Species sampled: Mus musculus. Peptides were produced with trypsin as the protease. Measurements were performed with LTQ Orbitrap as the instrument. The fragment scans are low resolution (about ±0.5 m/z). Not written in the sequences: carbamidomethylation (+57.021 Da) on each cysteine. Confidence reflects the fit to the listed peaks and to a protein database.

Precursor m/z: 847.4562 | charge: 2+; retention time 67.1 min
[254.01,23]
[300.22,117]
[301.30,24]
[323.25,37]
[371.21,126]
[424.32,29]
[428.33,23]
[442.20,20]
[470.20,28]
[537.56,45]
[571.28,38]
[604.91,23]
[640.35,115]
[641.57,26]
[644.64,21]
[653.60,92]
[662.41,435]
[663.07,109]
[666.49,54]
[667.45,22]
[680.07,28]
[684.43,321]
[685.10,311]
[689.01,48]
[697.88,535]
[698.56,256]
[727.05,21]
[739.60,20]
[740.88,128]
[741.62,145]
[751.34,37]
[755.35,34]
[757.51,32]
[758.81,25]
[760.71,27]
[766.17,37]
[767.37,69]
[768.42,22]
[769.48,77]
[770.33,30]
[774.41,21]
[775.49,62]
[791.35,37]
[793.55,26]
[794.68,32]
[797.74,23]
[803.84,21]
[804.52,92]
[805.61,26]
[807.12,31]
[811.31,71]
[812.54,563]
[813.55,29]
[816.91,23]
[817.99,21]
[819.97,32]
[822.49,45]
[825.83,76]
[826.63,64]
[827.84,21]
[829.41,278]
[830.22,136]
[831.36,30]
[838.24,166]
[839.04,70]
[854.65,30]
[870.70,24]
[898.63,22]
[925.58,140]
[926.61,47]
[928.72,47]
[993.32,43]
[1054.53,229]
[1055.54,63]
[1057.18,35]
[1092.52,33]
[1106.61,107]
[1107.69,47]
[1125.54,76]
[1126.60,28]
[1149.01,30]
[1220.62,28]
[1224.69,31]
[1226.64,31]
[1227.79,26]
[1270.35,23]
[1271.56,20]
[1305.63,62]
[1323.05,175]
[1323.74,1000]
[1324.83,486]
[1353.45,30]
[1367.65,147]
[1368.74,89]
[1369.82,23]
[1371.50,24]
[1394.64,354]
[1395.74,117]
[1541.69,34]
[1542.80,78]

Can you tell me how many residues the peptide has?
Length: 16 residues.

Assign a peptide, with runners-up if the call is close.
1. IWAPTAEASTELTGLK[+6.0201]: very high, 99%

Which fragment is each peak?
| m/z | ion |
|---|---|
| 300.22 | b2 |
| 323.25 | y3 |
| 371.21 | b3 |
| 424.32 | y4 |
| 640.35 | b6 |
| 653.60 | y13-H2O^2 |
| 662.41 | y13^2 |
| 666.49 | y6 |
| 667.45 | y6 iso1 |
| 697.88 | y14^2 |
| 751.34 | b7-H2O |
| 767.37 | y7 |
| 768.42 | y7 iso1 |
| 769.48 | b7 |
| 770.33 | b7 iso1 |
| 822.49 | b8-H2O |
| 838.24 | p-H2O^2 |
| 925.58 | y9 |
| 926.61 | y9 iso1 |
| 1054.53 | y10 |
| 1055.54 | y10 iso1 |
| 1125.54 | y11 |
| 1126.60 | y11 iso1 |
| 1226.64 | y12 |
| 1227.79 | y12 iso1 |
| 1305.63 | y13-H2O |
| 1323.74 | y13 |
| 1324.83 | y13 iso1 |
| 1394.64 | y14 |
| 1395.74 | y14 iso1 |
| 1541.69 | b15 |

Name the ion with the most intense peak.
Identity of m/z 1323.74: y13 - the last 13 residues (PTAEASTELTGLK), charge 1+.

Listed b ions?
b2, b3, b6, b7 and b15.